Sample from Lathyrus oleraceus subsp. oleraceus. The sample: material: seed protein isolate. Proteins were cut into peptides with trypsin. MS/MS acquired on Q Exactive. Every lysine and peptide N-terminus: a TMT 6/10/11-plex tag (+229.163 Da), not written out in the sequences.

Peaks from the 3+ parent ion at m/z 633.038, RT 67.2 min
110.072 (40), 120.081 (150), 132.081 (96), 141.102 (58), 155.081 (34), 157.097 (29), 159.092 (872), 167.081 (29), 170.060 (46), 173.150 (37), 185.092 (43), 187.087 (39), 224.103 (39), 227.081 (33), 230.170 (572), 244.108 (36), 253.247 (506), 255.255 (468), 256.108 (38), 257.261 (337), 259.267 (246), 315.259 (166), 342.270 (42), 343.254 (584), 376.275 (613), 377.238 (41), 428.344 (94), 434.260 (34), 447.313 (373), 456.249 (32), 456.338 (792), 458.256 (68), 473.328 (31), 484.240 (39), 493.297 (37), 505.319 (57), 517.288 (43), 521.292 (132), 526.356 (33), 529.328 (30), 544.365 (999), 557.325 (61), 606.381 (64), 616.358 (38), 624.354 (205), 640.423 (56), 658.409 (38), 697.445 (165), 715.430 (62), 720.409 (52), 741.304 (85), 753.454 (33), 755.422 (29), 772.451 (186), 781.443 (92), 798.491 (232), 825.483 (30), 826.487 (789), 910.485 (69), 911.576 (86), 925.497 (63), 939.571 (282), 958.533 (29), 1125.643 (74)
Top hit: IIPSGELWGGNPAK (0.99)
Theoretical neutral mass: 1896.0875 Da
Bonds covered: 12 of 13
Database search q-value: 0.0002
Protein match: Gamma carbonic anhydrase-like 2 (KIW84_070965, A0A9D4VIZ5)
Protein's organism: Pisum sativum
Stretches of unproven order: P3-S4
Fragment ions:
110.072 40 n/a
120.081 150 n/a
132.081 96 n/a
141.102 58 n/a
155.081 34 n/a
157.097 29 int(PS-CO)
159.092 872 imm W
167.081 29 int(PS-H2O)
170.060 46 n/a
173.150 37 n/a
185.092 43 int(PS)
187.087 39 n/a
224.103 39 n/a
227.081 33 n/a
230.170 572 tag ion
244.108 36 int(WG)
253.247 506 n/a
255.255 468 n/a
256.108 38 n/a
257.261 337 n/a
259.267 246 n/a
315.259 166 a1
342.270 42 n/a
343.254 584 b1
376.275 613 y1
377.238 41 n/a
428.344 94 a2
434.260 34 n/a
447.313 373 y2
456.249 32 n/a
456.338 792 b2
458.256 68 n/a
473.328 31 n/a
484.240 39 int(PSGEL)
493.297 37 n/a
505.319 57 n/a
517.288 43 n/a
521.292 132 n/a
526.356 33 y3-H2O
529.328 30 n/a
544.365 999 y3
557.325 61 n/a
606.381 64 n/a
616.358 38 n/a
624.354 205 n/a
640.423 56 b4
658.409 38 y4
697.445 165 b5
715.430 62 y5
720.409 52 n/a
741.304 85 n/a
753.454 33 n/a
755.422 29 y6-NH3
772.451 186 y6
781.443 92 n/a
798.491 232 a6
825.483 30 n/a
826.487 789 b6
910.485 69 n/a
911.576 86 a7
925.497 63 n/a
939.571 282 b7
958.533 29 y7
1125.643 74 b8